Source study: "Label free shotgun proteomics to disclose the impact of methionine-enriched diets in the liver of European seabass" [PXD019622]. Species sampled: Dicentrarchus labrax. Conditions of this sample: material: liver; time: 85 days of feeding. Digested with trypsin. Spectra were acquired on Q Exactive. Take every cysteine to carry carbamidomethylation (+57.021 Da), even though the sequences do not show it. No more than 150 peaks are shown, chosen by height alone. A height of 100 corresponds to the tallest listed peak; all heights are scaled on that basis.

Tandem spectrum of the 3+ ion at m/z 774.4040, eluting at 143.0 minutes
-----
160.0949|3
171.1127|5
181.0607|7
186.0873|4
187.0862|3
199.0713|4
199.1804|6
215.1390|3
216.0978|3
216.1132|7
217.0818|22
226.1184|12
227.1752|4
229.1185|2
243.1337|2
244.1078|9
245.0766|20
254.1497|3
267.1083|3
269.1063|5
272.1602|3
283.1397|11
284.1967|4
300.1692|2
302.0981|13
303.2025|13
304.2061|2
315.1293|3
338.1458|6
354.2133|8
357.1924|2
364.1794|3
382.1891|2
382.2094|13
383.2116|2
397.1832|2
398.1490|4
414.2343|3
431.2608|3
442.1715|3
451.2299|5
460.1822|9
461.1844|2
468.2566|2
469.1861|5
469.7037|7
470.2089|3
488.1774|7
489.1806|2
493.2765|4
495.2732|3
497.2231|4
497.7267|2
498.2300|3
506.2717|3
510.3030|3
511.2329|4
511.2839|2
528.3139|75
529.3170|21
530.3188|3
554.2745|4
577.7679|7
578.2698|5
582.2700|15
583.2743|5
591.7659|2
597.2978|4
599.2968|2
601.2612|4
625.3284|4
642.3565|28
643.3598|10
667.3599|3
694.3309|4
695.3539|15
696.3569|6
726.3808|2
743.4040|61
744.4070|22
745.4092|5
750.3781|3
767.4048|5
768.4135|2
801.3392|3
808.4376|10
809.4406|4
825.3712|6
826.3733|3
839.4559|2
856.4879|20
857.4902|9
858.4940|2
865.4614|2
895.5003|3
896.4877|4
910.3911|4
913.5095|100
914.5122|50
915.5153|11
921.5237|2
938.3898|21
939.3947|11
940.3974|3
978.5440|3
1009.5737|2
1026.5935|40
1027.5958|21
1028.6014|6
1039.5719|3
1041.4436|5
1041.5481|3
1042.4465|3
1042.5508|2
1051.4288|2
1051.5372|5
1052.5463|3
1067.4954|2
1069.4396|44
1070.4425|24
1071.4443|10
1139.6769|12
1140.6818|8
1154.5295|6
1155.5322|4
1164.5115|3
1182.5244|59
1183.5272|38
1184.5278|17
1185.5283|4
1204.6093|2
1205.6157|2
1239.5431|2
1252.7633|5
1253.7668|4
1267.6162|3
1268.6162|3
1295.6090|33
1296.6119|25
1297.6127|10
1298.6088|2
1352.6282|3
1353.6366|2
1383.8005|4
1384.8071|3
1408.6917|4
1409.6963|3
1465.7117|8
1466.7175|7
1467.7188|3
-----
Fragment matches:
| m/z | ion |
|---|---|
| 303.2025 | y(3) +GVK |
| 431.2608 | y(4) +Q |
| 528.3139 | y(5) +P |
| 642.3565 | y(6) +N |
| 743.4040 | y(7) +T |
| 856.4879 | y(8) +I |
| 913.5095 | y(9) +G |
| 1026.5935 | y(10) +L |
| 1139.6769 | y(11) +I |
| 1252.7633 | y(12) +L |
| 1383.8005 | y(13) +M |
| 245.0766 | b(2) +DE |
| 302.0981 | b(3) +G |
| 488.1774 | b(4) +W |
| 601.2612 | b(5) +L |
| 801.3392 | b(7) +AE |
| 469.7037 | b(8)++ +H |
| 1069.4396 | b(9) +M |
| 1182.5244 | b(10) +L |
| 591.7659 | b(10)++ |
| 1295.6090 | b(11) +I |
| 1408.6917 | b(12) +L |
| 1465.7117 | b(13) +G |
| 414.2343 | y(4)-NH3 |
| 511.2839 | y(5)-NH3 |
| 625.3284 | y(6)-NH3 |
| 726.3808 | y(7)-NH3 |
| 839.4559 | y(8)-NH3 |
| 895.5003 | y(9)-H2O |
| 896.4877 | y(9)-NH3 |
| 1009.5737 | y(10)-NH3 |
| 1051.4288 | b(9)-H2O |
| 1164.5115 | b(10)-H2O |
| 217.0818 | a(2) |
| 460.1822 | a(4) |
| 1041.4436 | a(9) |
| 1154.5295 | a(10) |
| 1267.6162 | a(11) |
| 171.1127 | internal LG |
| 186.0873 | internal QG |
| 199.1804 | internal LI-CO |
| 215.1390 | internal IT |
| 216.0978 | internal TN |
| 216.1132 | internal GW-CO |
| 226.1184 | internal PQ |
| 227.1752 | internal LI |
| 244.1078 | internal GW |
| 254.1497 | internal GIT-H2O |
| 267.1083 | internal EH |
| 269.1063 | internal HM |
| 272.1602 | internal GIT |
| 283.1397 | internal PQG |
| 284.1967 | internal ILG |
| 300.1692 | internal WL |
| 338.1458 | internal AEH |
| 357.1924 | internal GWL |
| 382.1891 | internal HML |
| 382.2094 | internal PQGV |
| 397.1832 | internal NPQG |
| 398.1490 | internal EHM |
| 451.2299 | internal LAEH |
| 469.1861 | internal AEHM |
| 495.2732 | internal HMLI |
| 511.2329 | internal EHML |
| 304.2061 | y(3) M+1 |
| 383.2116 | internal PQGV M+1 |
| 461.1844 | a(4) M+1 |
| 470.2089 | b(8)++ M+1 |
| 489.1806 | b(4) M+1 |
| 529.3170 | y(5) M+1 |
| 530.3188 | y(5) M+2 |
| 643.3598 | y(6) M+1 |
| 744.4070 | y(7) M+1 |
| 745.4092 | y(7) M+2 |
| 857.4902 | y(8) M+1 |
| 858.4940 | y(8) M+2 |
| 914.5122 | y(9) M+1 |
| 915.5153 | y(9) M+2 |
| 1027.5958 | y(10) M+1 |
| 1028.6014 | y(10) M+2 |
| 1042.4465 | a(9) M+1 |
| 1070.4425 | b(9) M+1 |
| 1071.4443 | b(9) M+2 |
| 1140.6818 | y(11) M+1 |
| 1155.5322 | a(10) M+1 |
| 1183.5272 | b(10) M+1 |
| 1184.5278 | b(10) M+2 |
| 1185.5283 | b(10) M+3 |
| 1253.7668 | y(12) M+1 |
| 1268.6162 | a(11) M+1 |
| 1296.6119 | b(11) M+1 |
| 1297.6127 | b(11) M+2 |
| 1298.6088 | b(11) M+3 |
| 1384.8071 | y(13) M+1 |
| 1409.6963 | b(12) M+1 |
| 1466.7175 | b(13) M+1 |
| 1467.7188 | b(13) M+2 |
Putative peptide: DEGWLAEHMLILGITNPQGVK, probability 99%
Precursor mass error: +0.7 ppm | Matched intensity: 82% | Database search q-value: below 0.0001 | Protein: phosphoenolpyruvate carboxykinase (GTP) (pck2, A0A8C4DW15) | Species: Dicentrarchus labrax